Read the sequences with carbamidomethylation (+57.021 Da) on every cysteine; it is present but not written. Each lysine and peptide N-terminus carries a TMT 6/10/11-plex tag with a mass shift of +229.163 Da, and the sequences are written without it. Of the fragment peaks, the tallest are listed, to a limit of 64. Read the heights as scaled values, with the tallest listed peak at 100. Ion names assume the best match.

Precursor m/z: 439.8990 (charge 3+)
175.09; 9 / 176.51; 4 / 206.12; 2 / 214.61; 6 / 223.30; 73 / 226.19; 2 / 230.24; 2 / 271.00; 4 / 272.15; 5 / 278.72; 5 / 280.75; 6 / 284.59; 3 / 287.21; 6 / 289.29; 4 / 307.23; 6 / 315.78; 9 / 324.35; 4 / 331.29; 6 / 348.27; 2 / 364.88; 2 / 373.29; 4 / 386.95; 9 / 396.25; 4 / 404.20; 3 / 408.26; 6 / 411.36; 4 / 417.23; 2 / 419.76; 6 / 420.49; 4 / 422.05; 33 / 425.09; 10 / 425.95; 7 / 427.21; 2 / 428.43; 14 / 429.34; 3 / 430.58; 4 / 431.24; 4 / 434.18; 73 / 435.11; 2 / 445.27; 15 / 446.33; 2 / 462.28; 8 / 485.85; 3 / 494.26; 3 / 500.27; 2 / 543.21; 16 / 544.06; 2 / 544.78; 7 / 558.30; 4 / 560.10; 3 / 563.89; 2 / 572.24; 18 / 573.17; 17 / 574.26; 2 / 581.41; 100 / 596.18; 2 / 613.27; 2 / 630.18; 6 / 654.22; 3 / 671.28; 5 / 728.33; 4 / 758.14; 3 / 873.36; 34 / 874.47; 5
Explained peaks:
ion	m/z
y1 +R	175.09
y4^2 +DNR	280.75
y6^2 +GQ	373.29
b4^2	315.78
b8^2	572.24
y4-NH3	543.21
a2	417.23
y3^2 or b2^2	223.30
b6-H2O^2 or y7-H2O^2	428.43
y3 or b2	445.27
y7 or b6	873.36
parent-H2O^3	434.18
y4-NH3 M+1	544.06
Leading candidate: TNQGQDNRR [secure, 99%]
Theoretical neutral mass: 1316.6748 Da; Mass error: +0.3 ppm; Bonds covered: 4 of 8; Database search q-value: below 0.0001

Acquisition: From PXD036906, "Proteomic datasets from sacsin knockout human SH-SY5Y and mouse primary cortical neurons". The sample was obtained from Mus musculus. Digestion: trypsin. These are CID spectra. Fragments were measured at unit resolution, so match them within 0.5 m/z.